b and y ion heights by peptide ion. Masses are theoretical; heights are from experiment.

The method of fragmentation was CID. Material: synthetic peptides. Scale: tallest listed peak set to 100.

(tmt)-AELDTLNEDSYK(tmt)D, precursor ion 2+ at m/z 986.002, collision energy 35
301.207 / 4 (b1)
430.250 / 20 (b2)
491.303 / 10 (y2)
543.334 / 18 (b3)
654.366 / 10 (y3)
657.325 / 9 (y9²⁺)
658.361 / 91 (b4)
741.398 / 100 (y4)
759.409 / 16 (b5)
771.380 / 6 (y11²⁺)
835.902 / 2 (y12²⁺)
856.425 / 31 (y5)
872.493 / 24 (b6)
919.483 / 98 (b12²⁺)
1099.510 / 27 (y7)
1115.578 / 15 (b8)
1212.595 / 17 (y8)
1230.605 / 73 (b9)
1313.642 / 69 (y9)
1317.637 / 4 (b10)
1428.669 / 13 (y10)
1480.700 / 4 (b11)
1541.753 / 12 (y11)
1670.796 / 8 (y12)

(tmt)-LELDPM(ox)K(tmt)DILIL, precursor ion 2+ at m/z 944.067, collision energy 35
343.254 / 3 (b1)
472.297 / 9 (b2)
585.381 / 5 (b3)
586.381 / 2 (y5)
651.381 / 2 (b7²⁺)
700.408 / 100 (b4)
708.894 / 39 (b8²⁺)
765.436 / 28 (b9²⁺)
821.978 / 82 (b10²⁺)
878.520 / 68 (b11²⁺)
1187.727 / 50 (y8)
1302.754 / 3 (y9)
1415.838 / 3 (y10)
1416.781 / 2 (b8)
1544.881 / 2 (y11)

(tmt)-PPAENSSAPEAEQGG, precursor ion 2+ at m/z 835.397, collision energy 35
261.119 / 1 (y3)
390.162 / 1 (y4)
461.199 / 2 (y5)
495.313 / 2 (b3)
624.355 / 2 (b4)
687.294 / 76 (y7)
738.398 / 2 (b5)
758.332 / 8 (y8)
825.430 / 2 (b6)
912.462 / 9 (b7)
932.396 / 2 (y10)
983.500 / 100 (b8)
1046.438 / 1 (y11)
1175.481 / 1 (y12)
1209.595 / 5 (b10)
1280.632 / 5 (b11)
1409.675 / 7 (b12)

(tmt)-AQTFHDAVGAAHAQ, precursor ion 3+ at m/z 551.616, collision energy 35
355.172 / 5 (y3)
407.724 / 33 (b5²⁺)
426.210 / 4 (y4)
429.266 / 4 (b2)
465.238 / 53 (b6²⁺)
488.733 / 12 (y10²⁺)
497.247 / 11 (y5)
500.756 / 93 (b7²⁺)
530.314 / 7 (b3)
578.801 / 14 (b9²⁺)
614.320 / 42 (b10²⁺)
649.838 / 100 (b11²⁺)
653.337 / 12 (y7)
676.821 / 2 (y13²⁺)
677.382 / 32 (b4)
718.368 / 23 (b12²⁺)
724.374 / 11 (y8)
753.886 / 9 (b13²⁺)
839.401 / 16 (y9)

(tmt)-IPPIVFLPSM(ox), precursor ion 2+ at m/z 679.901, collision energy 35
253.085 / 4 (y2)
343.254 / 4 (b1)
350.138 / 66 (y3)
463.222 / 10 (y4)
610.291 / 6 (y5)
650.444 / 3 (b4)
709.359 / 1 (y6)
749.512 / 9 (b5)
896.581 / 12 (b6)
1009.665 / 100 (b7)
1016.549 / 5 (y9)

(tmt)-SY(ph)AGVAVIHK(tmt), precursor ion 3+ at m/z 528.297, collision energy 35
257.171 / 57 (y2²⁺)
313.713 / 33 (y3²⁺)
363.247 / 18 (y4²⁺)
376.276 / 60 (y1)
398.766 / 21 (y5²⁺)
448.300 / 3 (y6²⁺)
476.811 / 2 (y7²⁺)
512.329 / 11 (y8²⁺)
513.335 / 100 (y2)
604.307 / 22 (b9²⁺)
626.419 / 34 (y3)
631.269 / 2 (b3)
688.290 / 11 (b4)
725.487 / 6 (y4)
787.359 / 27 (b5)
796.524 / 2 (y5)
858.396 / 45 (b6)
957.464 / 35 (b7)
1070.548 / 19 (b8)

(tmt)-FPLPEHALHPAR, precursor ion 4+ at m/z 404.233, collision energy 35
172.108 / 6 (y3²⁺)
175.119 / 1 (y1)
240.638 / 1 (y4²⁺)
246.156 / 2 (y2)
267.821 / 4 (y7³⁺)
332.698 / 3 (y6²⁺)
343.209 / 84 (y3)
377.239 / 46 (b1)
424.575 / 9 (b9³⁺)
456.926 / 3 (b10³⁺)
465.749 / 8 (y8²⁺)
474.291 / 7 (b2)
475.768 / 3 (b6²⁺)
480.268 / 4 (y4)
511.287 / 2 (b7²⁺)
514.275 / 100 (y9²⁺)
567.829 / 3 (b8²⁺)
587.375 / 23 (b3)
593.352 / 5 (y5)
636.359 / 8 (b9²⁺)
664.389 / 3 (y6)
684.885 / 2 (b10²⁺)

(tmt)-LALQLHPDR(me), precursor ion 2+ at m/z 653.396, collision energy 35
189.135 / 24 (y1)
304.162 / 2 (y2)
343.254 / 32 (b1)
390.212 / 1 (y6²⁺)
401.214 / 36 (y3)
414.291 / 37 (b2)
446.754 / 4 (y7²⁺)
453.292 / 16 (b6²⁺)
482.272 / 2 (y8²⁺)
501.819 / 1 (b7²⁺)
527.375 / 31 (b3)
538.273 / 31 (y4)
559.332 / 29 (b8²⁺)
655.434 / 6 (b4)
768.518 / 70 (b5)
779.416 / 17 (y6)
892.500 / 29 (y7)
905.577 / 87 (b6)
963.537 / 50 (y8)
1002.630 / 2 (b7)
1117.657 / 100 (b8)